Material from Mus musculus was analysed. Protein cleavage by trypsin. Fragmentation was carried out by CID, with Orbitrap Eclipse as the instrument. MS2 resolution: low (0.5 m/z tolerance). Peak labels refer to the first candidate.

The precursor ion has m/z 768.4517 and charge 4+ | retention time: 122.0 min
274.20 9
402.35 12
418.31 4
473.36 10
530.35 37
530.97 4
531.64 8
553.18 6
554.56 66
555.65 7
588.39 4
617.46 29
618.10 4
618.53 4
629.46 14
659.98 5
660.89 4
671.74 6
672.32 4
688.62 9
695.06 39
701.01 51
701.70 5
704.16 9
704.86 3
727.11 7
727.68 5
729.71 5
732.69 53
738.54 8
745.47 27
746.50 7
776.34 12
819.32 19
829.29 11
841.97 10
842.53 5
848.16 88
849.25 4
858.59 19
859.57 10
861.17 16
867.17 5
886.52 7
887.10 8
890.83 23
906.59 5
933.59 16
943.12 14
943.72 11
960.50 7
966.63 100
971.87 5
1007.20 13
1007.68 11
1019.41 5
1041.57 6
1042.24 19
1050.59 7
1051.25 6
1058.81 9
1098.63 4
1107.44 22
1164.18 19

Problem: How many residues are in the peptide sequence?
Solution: 24 residues in total.

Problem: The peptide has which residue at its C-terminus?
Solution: R (arginine).

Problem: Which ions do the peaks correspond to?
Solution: 274.20 [y(2)] | 402.35 [y(3)] | 473.36 [y(4)] | 530.35 [y(5)] | 617.46 [y(6)] | 745.47 [y(7)] | 858.59 [y(8)] | 1058.81 [y(10)] | 418.31 [b(1)] | 588.39 [b(3)] | 554.56 [b(5)²⁺] | 659.98 [b(7)²⁺] | 688.62 [b(8)²⁺] | 829.29 [b(11)²⁺] | 886.52 [b(12)²⁺] | 943.12 [b(13)²⁺] | 1007.20 [b(14)²⁺] | 1107.44 [b(16)²⁺] | 1164.18 [b(17)²⁺] | 746.50 [y(7) M+1] | 859.57 [y(8) M+1]

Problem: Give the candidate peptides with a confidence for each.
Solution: [+304.2071]-IAVSK[+304.2071]PNGPLADLQSLLQSGAQVR
Estimated confidence: secure

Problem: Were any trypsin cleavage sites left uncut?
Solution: No site was missed.

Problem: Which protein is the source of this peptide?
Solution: 5'-3' exonuclease PLD3 (Pld3, O35405), residues 163 to 186.

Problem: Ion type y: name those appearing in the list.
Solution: y2, y3, y4, y5, y6, y7, y8 and y10.

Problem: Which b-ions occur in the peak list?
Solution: b1, b3, b5, b7, b8, b11, b12, b13, b14, b16 and b17.